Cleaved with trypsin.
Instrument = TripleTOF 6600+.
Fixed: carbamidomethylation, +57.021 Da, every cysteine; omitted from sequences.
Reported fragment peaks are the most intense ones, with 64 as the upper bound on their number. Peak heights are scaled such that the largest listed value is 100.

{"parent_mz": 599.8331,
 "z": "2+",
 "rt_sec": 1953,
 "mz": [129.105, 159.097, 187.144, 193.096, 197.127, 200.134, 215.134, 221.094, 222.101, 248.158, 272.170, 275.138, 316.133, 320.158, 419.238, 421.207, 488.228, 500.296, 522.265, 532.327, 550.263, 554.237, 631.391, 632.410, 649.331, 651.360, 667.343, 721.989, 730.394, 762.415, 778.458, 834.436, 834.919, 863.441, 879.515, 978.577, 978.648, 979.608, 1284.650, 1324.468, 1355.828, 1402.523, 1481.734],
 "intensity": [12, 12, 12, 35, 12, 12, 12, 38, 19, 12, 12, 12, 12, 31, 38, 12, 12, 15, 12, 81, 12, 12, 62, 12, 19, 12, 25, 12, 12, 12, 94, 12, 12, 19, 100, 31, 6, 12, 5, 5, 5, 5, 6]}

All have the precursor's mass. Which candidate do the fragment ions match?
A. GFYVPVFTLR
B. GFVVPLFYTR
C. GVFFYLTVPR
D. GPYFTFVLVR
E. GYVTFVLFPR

Choice E (GYVTFVLFPR). Matched b and y ion counts: 0 for A, 1 for B, 1 for C, 0 for D and 11 for E.

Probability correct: 0.99
Explained peaks: y7 at 879.52; y6 at 778.46; y4 at 532.33; y5 at 631.39; b2 at 221.09; y3 at 419.24; a2 at 193.10; b3 at 320.16; y8 at 978.58; b6 at 667.34; b6-H2O at 649.33; y2 at 272.17; b4 at 421.21; b5-H2O at 550.26; b7-H2O at 762.42